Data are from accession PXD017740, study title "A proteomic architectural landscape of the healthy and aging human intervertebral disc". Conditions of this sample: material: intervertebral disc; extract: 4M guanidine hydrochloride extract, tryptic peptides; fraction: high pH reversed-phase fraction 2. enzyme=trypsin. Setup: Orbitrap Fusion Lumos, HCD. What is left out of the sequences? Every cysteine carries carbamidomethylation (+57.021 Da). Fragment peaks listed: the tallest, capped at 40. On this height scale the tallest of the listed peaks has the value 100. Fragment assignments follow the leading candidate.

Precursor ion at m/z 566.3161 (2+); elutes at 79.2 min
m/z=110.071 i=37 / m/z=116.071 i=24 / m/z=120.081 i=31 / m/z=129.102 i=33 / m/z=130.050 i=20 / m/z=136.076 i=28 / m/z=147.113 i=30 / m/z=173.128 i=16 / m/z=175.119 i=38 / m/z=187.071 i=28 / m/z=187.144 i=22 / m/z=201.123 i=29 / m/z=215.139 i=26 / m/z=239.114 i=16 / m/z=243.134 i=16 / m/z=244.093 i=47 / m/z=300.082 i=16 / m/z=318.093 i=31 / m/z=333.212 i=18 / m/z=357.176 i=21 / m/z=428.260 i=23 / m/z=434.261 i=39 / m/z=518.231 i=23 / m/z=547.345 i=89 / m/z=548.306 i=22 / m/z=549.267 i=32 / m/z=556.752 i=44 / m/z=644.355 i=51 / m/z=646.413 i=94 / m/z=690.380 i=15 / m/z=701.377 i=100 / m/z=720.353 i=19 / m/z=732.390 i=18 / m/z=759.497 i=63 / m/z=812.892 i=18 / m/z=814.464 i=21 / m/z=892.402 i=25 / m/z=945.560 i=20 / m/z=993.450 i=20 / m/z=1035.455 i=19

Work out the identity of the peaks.
  147.113 y1+ +K
  333.212 y3+ +SV
  434.261 y4+ +T
  547.345 y5+ +I
  646.413 y6+ +V
  759.497 y7+ +L
  945.560 y9+ +GE
  187.071 b2+ +Q(deam)G
  244.093 b3+ +G
  129.102 y1-H2O+
  357.176 internal GGEL

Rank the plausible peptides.
#1 Q(deam)GGELVITSVK (prob. 98%)

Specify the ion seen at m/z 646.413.
The ion y6+ gives the peak at m/z 646.413; it corresponds to the last 6 residues (VITSVK), charge 1+.

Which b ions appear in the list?
b2 and b3.